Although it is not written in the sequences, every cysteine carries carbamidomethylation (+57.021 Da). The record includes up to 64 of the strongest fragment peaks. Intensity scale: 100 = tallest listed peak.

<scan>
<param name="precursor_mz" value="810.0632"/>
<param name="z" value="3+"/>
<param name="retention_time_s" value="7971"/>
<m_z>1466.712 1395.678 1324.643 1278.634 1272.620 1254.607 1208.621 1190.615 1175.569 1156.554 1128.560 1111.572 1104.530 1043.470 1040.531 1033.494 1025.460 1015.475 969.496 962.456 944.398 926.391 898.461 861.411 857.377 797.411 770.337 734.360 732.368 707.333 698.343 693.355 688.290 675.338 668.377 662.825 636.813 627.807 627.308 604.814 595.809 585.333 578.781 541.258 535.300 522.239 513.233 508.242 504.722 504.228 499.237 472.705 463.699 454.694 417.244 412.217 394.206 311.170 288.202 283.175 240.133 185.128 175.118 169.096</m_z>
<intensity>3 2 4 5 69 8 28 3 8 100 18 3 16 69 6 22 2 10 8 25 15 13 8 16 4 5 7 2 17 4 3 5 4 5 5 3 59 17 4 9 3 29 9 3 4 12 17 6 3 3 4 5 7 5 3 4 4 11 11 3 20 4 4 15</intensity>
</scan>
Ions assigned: [(169.096, "internal PA"), (175.118, "y1"), (240.133, "internal PAA"), (288.202, "y2"), (311.170, "internal PAAA"), (412.217, "internal PAAAT"), (417.244, "y3"), (463.699, "b9-H2O(2+)"), (472.705, "b9(2+)"), (508.242, "y9-H2O(2+)"), (513.233, "b10-H2O(2+)"), (522.239, "b10(2+)"), (541.258, "internal PAAATE"), (578.781, "b11(2+)"), (585.333, "y5"), (604.814, "y12-CH4SO(2+)"), (627.308, "b12(2+)"), (627.807, "y12-H2O(2+)"), (636.813, "y12(2+)"), (662.825, "b13(2+)"), (693.355, "y13(2+)"), (698.343, "b14(2+)"), (732.368, "y6"), (770.337, "b7"), (797.411, "y7-CH4SO"), (857.377, "b8"), (861.411, "y7"), (898.461, "y8-CH4SO"), (926.391, "b9-H2O"), (944.398, "b9"), (962.456, "y8"), (969.496, "y9-CH4SO"), (1015.475, "y9-H2O"), (1025.460, "b10-H2O"), (1033.494, "y9"), (1040.531, "y10-CH4SO"), (1043.470, "b10"), (1104.530, "y10"), (1111.572, "y11-CH4SO"), (1128.560, "a11"), (1156.554, "b11"), (1175.569, "y11"), (1208.621, "y12-CH4SO"), (1254.607, "y12-H2O"), (1272.620, "y12"), (1324.643, "b13"), (1395.678, "b14"), (1466.712, "b15")]
Candidate peptides:
* GERPQSDSSVIPAAATEM[+15.9949]PAELR: 0.99
PTMs: oxidation on M18 | Error: -0.9 ppm | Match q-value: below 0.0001

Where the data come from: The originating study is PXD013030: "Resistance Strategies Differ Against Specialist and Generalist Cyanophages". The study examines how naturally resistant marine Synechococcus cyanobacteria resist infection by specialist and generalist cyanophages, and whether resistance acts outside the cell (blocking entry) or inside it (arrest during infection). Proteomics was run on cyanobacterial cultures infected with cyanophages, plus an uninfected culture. Conditions of this sample: organism: Synechococcus; treatment: cyanophage infection. Peptides were produced with trypsin as the protease. Fragmentation by HCD; spectra measured on Q Exactive.